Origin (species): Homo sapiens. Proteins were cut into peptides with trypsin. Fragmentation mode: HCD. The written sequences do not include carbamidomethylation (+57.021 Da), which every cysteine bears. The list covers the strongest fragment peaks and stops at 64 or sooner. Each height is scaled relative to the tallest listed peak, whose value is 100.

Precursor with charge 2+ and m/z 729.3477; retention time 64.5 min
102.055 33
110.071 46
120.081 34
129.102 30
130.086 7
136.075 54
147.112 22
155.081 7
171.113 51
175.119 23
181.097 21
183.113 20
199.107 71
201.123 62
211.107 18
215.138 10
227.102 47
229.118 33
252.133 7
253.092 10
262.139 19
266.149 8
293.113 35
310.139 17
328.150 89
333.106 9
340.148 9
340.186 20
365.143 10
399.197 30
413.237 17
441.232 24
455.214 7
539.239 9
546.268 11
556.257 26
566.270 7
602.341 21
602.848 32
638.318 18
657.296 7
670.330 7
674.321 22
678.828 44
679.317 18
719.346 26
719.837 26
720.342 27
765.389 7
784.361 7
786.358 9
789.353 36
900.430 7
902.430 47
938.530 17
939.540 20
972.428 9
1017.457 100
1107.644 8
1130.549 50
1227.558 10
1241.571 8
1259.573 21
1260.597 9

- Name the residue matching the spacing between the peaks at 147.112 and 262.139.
  Taking the difference yields 115.027, in agreement with aspartate (D), residue mass 115.027.

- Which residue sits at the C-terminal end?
  Lysine, written K.

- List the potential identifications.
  {"TPELN(deam)LDQFHDK": "99%"}

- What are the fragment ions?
  y8 = 1017.46 | b3 = 328.15 | b2 = 199.11 | internal-LN(deam)-CO = 201.12 | a2 = 171.11 | y9 = 1130.55 | y7 = 902.43 | internal-PE = 227.10 | immonium H = 110.07 | y11 2+ = 678.83 | y6 = 789.35 | immonium F = 120.08 | immonium E = 102.06 | internal-LN(deam) = 229.12 | y1-H2O = 129.10 | y3 = 399.20 | prec-H2O 2+ = 720.34 | b5 = 556.26 | b4 = 441.23 | y1 = 147.11 | y5 = 674.32 | b2-H2O = 181.10 | y10 = 1259.57 | internal-PEL = 340.19 | y2 = 262.14 | b3-H2O = 310.14 | a4 = 413.24 | y4 = 546.27 | internal-HD = 253.09 | b5-NH3 = 539.24 | y10-H2O = 1241.57 | y1-NH3 = 130.09 | b7 = 784.36 | y5-NH3 = 657.30 | internal-PELN(deam) = 455.21

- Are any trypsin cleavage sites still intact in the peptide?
  Count: 0.